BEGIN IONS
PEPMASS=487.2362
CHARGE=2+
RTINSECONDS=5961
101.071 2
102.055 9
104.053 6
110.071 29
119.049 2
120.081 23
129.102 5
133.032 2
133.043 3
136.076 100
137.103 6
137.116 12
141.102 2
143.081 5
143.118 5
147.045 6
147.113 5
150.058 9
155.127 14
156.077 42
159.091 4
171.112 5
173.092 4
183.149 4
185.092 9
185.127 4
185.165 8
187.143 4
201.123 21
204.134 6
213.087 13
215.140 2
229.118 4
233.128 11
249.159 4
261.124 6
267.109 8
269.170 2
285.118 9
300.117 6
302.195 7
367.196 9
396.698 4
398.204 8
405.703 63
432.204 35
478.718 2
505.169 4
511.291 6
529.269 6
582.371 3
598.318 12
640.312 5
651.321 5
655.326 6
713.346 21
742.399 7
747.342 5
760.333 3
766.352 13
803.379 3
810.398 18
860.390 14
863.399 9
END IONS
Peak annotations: y1+ = 156.077 | y2+ = 285.118 | y3+ = 398.204 | y4+ = 511.291 | y5+ = 598.318 | y6+ = 713.346 | y7+ = 810.398 | y7++ = 405.703 | b2+ = 261.124 | y2-H2O+ = 267.109 | y7-H2O++ = 396.698 | a2+ = 233.128 | parent-NH3++ = 478.718 | int PD-CO = 185.092 | int SI = 201.123 | int PD = 213.087 | int PDS = 300.117 | int PDSILE = 655.326 | immonium E = 102.055 | immonium H = 110.071 | immonium Y = 136.076
Best candidate: YPDSILEH
Reliability: very strong
Modified residues: none
Explained intensity: 58%
Precursor neutral mass: 972.458 Da
Order not fixed by the main ion series: none

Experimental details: The biological material was derived from Homo sapiens. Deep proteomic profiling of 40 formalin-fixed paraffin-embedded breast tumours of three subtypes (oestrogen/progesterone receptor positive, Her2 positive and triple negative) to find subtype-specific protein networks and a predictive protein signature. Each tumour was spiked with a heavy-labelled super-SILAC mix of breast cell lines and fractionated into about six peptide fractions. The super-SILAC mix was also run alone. Recorded for this sample: material: breast tumour tissue (FFPE) spiked with super-SILAC mix. Frag. method: HCD.